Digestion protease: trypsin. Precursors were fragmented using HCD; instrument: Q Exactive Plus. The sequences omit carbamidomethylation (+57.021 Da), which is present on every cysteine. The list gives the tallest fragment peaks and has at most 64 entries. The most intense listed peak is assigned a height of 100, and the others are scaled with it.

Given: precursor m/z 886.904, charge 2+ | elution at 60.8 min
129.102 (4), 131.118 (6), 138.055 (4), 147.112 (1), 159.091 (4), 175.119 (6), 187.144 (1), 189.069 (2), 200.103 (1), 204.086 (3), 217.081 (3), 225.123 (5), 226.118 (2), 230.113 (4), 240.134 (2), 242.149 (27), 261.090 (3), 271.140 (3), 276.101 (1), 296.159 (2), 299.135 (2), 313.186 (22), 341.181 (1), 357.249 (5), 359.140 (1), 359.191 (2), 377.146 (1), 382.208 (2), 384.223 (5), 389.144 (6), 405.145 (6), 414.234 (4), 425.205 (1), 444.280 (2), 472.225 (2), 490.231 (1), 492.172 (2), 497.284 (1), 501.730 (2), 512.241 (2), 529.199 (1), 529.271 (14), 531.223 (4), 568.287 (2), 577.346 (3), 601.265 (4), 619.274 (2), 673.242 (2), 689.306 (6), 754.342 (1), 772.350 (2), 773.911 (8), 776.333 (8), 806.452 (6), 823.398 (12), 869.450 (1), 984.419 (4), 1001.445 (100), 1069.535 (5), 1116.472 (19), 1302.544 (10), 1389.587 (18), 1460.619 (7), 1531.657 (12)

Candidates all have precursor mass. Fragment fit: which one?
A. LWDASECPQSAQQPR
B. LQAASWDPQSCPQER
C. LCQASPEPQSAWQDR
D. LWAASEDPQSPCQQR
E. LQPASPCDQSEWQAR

Option B. Ion matches (b and y): 1 for A, 13 for B, 1 for C, 2 for D and 4 for E.

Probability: 0.99
Fragment assignments: 175.12 y1, 529.27 y4, 689.31 y5, 776.33 y6, 1001.45 y8, 1116.47 y9, 1302.54 y10, 1389.59 y11, 1460.62 y12, 1531.66 y13, 242.15 b2, 313.19 b3, 384.22 b4, 512.24 y4-NH3, 984.42 y8-NH3, 225.12 b2-NH3, 296.16 b3-NH3, 754.34 b7-H2O, 200.10 QA internal, 226.12 PQ internal, 230.11 AAS internal, 271.14 QAA internal, 389.14 SWD internal, 159.09 imm(W)